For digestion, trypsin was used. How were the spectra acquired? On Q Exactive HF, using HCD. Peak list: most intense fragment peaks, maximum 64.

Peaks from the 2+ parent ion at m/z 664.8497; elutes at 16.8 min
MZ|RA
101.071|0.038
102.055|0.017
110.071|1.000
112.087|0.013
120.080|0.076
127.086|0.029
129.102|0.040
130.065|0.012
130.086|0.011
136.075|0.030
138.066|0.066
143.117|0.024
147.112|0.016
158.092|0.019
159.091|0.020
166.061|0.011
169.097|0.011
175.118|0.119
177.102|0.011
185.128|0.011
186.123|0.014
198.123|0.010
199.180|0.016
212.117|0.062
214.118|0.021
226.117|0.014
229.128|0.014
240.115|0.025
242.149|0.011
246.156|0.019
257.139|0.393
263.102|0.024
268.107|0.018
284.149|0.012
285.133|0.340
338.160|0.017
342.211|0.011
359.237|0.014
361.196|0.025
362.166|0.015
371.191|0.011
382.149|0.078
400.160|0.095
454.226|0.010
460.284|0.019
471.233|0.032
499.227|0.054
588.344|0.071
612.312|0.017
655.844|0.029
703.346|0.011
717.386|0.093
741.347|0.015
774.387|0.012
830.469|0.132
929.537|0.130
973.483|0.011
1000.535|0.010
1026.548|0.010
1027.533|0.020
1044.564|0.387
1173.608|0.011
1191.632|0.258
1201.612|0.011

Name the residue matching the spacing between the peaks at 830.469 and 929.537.
Observed difference: 99.068. Matching residue: valine (V). Residue mass: 99.068.

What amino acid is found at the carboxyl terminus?
R, arginine.

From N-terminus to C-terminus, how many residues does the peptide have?
Residue count: 11.

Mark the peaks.
175.118 = y1+ +R, 246.156 = y2+ +A, 359.237 = y3+ +L, 460.284 = y4+ +T, 588.344 = y5+ +Q, 717.386 = y6+ +E, 830.469 = y7+ +I, 929.537 = y8+ +V, 1044.564 = y9+ +D, 1191.632 = y10+ +F, 285.133 = b2+ +HF, 400.160 = b3+ +D, 499.227 = b4+ +V, 612.312 = b5+ +I, 741.347 = b6+ +E, 158.092 = y1-NH3+, 229.128 = y2-NH3+, 342.211 = y3-NH3+, 1026.548 = y9-H2O+, 1027.533 = y9-NH3+, 382.149 = b3-H2O+, 257.139 = a2+, 471.233 = a4+, 655.844 = parent-H2O++, 185.128 = internal-LA, 263.102 = internal-FD, 362.166 = internal-FDV, 371.191 = internal-IEQ, 101.071 = imm(Q), 102.055 = imm(E), 110.071 = imm(H), 112.087 = imm(R-NH3), 120.080 = imm(F)

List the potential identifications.
HFDVIEQTLAR - firm

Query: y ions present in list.
y1, y2, y3, y4, y5, y6, y7, y8, y9 and y10.